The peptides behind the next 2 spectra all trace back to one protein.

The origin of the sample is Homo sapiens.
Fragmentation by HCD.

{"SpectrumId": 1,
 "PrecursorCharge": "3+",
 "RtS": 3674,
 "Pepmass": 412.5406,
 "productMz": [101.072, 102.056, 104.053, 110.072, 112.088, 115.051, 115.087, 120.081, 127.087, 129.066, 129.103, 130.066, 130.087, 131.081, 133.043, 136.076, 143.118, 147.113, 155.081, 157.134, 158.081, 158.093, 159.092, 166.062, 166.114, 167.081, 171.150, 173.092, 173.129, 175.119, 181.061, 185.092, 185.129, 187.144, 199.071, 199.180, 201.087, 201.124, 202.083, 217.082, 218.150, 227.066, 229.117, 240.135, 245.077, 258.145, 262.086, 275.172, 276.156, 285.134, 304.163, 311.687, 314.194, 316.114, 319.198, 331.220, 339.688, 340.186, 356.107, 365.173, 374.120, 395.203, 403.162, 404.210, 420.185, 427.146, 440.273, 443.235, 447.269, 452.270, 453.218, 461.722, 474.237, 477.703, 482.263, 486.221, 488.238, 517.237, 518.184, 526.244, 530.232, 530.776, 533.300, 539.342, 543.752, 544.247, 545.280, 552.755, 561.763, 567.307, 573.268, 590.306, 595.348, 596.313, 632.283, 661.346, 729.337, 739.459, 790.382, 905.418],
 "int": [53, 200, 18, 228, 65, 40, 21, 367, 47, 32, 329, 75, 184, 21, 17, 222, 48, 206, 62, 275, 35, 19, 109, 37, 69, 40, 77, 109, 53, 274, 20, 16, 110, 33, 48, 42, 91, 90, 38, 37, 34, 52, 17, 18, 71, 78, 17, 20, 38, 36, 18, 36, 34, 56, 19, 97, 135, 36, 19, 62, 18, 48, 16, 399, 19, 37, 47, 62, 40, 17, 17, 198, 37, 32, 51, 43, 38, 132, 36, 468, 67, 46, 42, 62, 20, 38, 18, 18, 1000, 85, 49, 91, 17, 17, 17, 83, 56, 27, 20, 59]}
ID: LAEDEAFQ[Deamidated]RR [secure, 99%]
Fragment ions:
  175.119 y1+
  331.220 y2+
  166.114 y2++
  339.688 y5++
  404.210 y6++
  461.722 y7++
  526.244 y8++
  561.763 y9++
  185.129 b2+
  158.093 y1-NH3+
  314.194 y2-NH3+
  443.235 y3-NH3+
  590.306 y4-NH3+
  661.346 y5-NH3+
  790.382 y6-NH3+
  395.203 y6-H2O++
  905.418 y7-NH3+
  517.237 y8-H2O++
  552.755 y9-H2O++
  157.134 a2+
  173.092 internal AE-CO
  201.087 internal AE
  217.082 internal ED-CO
  227.066 internal ED-H2O
  245.077 internal ED
  316.114 internal AED
  356.107 internal EDE-H2O
  374.120 internal EDE
  102.056 E immonium
  112.088 R-NH3 immonium
  120.081 F immonium

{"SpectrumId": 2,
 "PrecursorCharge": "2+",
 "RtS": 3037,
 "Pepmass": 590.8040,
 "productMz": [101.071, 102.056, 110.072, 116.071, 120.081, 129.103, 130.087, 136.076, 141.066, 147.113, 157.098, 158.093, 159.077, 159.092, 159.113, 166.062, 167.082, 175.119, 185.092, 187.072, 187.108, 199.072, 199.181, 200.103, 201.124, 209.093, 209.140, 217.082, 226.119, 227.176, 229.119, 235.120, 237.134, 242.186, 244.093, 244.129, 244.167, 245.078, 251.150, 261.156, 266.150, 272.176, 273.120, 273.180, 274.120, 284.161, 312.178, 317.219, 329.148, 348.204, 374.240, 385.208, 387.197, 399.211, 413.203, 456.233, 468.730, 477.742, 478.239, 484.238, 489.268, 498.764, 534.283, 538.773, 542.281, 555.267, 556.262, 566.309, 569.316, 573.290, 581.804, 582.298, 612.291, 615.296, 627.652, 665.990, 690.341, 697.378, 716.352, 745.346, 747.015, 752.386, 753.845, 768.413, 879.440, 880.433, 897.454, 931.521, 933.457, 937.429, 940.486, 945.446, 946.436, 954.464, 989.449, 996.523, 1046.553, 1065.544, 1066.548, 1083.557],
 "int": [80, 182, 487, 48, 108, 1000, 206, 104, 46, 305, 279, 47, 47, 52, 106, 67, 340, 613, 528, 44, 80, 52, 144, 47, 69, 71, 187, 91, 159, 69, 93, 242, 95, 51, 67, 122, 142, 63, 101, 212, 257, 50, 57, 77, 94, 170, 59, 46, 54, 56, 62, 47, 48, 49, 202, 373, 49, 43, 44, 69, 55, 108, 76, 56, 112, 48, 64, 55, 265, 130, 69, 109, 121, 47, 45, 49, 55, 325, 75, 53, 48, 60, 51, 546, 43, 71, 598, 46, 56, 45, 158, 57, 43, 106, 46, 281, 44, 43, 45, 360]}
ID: PSVEAQLGSHR [secure, 99%]
Fragment ions:
  175.119 y1+
  312.178 y2+
  399.211 y3+
  456.233 y4+
  569.316 y5+
  697.378 y6+
  768.413 y7+
  897.454 y8+
  996.523 y9+
  498.764 y9++
  1083.557 y10+
  542.281 y10++
  185.092 b2+
  284.161 b3+
  413.203 b4+
  484.238 b5+
  158.093 y1-NH3+
  879.440 y8-H2O+
  880.433 y8-NH3+
  1065.544 y10-H2O+
  167.082 b2-H2O+
  266.150 b3-H2O+
  157.098 a2+
  385.208 a4+
  581.804 prec-H2O++
  582.298 prec-NH3++
  159.113 internal SV-CO
  187.108 internal SV
  200.103 internal AQ
  201.124 internal VE-CO
  229.119 internal VE
  329.148 internal EAQ
  101.071 Q immonium
  102.056 E immonium
  110.072 H immonium
  1066.548 y10-H2O+ isotope

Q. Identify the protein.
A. Plectin (PLEC, Q15149).